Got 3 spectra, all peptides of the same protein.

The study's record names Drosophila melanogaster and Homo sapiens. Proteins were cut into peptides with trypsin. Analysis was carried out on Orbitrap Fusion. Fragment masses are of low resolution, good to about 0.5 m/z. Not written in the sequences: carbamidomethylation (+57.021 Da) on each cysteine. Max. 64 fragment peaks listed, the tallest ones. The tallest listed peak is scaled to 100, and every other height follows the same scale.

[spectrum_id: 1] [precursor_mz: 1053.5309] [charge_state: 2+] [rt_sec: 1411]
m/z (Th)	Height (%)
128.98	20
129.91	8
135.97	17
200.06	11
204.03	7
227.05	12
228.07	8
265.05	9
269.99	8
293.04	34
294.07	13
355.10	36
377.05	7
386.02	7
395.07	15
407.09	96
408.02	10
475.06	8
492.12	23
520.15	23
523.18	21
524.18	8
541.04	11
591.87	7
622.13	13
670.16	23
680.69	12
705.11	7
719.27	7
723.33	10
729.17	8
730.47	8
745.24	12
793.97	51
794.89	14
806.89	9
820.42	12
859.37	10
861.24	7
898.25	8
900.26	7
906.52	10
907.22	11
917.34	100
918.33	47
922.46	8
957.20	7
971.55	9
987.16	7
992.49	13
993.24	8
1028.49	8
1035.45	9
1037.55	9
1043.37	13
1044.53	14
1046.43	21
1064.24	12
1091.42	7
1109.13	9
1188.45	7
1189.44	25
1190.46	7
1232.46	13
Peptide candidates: {"YENIPEKWEPPTVQTFK": "confident, 99%"}
Ions assigned: 128.98 (y_1-H2O) | 265.05 (a_2) | 293.04 (b_2) | 294.07 (y_2) | 377.05 (y_3-H2O) | 395.07 (y_3) | 407.09 (b_3) | 408.02 (b_3 isotope) | 492.12 (a_4) | 520.15 (b_4) | 523.18 (y_4) | 524.18 (y_4 isotope) | 622.13 (y_5) | 680.69 (y_11++) | 723.33 (y_6) | 729.17 (b_6-NH3) | 745.24 (y_12++) | 793.97 (y_13++) | 820.42 (y_7) | 917.34 (y_8) | 918.33 (y_8 isotope) | 1028.49 (y_9-H2O) | 1043.37 (b_8-NH3) | 1044.53 (prec-H2O++) | 1046.43 (y_9) | 1189.44 (b_9) | 1190.46 (b_9 isotope) | 1232.46 (y_10)

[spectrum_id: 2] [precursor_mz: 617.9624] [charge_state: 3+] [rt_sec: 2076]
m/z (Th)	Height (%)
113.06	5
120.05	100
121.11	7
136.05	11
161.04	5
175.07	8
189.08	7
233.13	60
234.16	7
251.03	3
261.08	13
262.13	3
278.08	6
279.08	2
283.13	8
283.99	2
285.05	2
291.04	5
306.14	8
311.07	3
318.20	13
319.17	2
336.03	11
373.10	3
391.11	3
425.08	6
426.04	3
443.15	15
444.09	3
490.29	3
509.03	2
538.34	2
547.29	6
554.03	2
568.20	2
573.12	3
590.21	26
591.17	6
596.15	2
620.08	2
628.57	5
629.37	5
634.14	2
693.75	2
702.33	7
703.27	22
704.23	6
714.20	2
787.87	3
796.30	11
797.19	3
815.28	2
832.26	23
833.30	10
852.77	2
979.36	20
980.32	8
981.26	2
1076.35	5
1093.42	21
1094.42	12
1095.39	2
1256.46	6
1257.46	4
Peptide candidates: {"FLGMFYNFEIFHMR": "confident, 99%"}
Ions assigned: 120.05 (immonium F) | 136.05 (immonium Y) | 175.07 (y_1) | 233.13 (a_2) | 261.08 (b_2) | 306.14 (y_2) | 318.20 (b_3) | 425.08 (y_3-H2O) | 443.15 (y_3) | 444.09 (y_3 isotope) | 490.29 (y_7++) | 547.29 (y_8++) | 590.21 (y_4) | 591.17 (y_4 isotope) | 596.15 (b_5) | 702.33 (y_10++) | 703.27 (y_5) | 704.23 (y_5 isotope) | 796.30 (y_12++) | 815.28 (y_6-NH3) | 832.26 (y_6) | 833.30 (y_6 isotope) | 979.36 (y_7) | 980.32 (y_7 isotope) | 1093.42 (y_8) | 1094.42 (y_8 isotope) | 1256.46 (y_9) | 1257.46 (y_9 isotope)

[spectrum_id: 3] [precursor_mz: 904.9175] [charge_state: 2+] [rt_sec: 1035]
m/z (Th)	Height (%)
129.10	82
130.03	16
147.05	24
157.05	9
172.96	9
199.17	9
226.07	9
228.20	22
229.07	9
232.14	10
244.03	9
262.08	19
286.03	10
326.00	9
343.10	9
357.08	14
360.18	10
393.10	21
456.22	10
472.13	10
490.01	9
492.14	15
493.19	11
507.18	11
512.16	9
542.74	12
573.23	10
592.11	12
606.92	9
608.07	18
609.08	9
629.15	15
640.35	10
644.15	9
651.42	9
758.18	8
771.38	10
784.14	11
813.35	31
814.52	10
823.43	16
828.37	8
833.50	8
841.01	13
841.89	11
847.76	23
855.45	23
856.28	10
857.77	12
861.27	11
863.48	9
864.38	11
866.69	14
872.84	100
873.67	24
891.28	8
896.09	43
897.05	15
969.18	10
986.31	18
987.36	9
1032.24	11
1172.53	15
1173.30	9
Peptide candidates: {"VKEDTGFNM[Oxidation]YTFQGR": "confident, 99%"}
Ions assigned: 157.05 (y_1-H2O) | 228.20 (b_2) | 232.14 (y_2) | 343.10 (y_3-NH3) | 357.08 (b_3) | 360.18 (y_3) | 472.13 (b_4) | 507.18 (y_4) | 573.23 (b_5) | 608.07 (y_5) | 609.08 (y_5 isotope) | 771.38 (y_6) | 855.45 (y_14++) | 891.28 (b_8) | 896.09 (prec-H2O++) | 1032.24 (y_8)

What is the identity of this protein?
Eukaryotic translation initiation factor 3 subunit B (eIF3b, Q0E940, Drosophila melanogaster).

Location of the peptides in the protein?
YENIPEKWEPPTVQTFK (145-161), FLGMFYNFEIFHMR (419-432), VKEDTGFNMYTFQGR (556-570).

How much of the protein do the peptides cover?
46/690 residues (7%).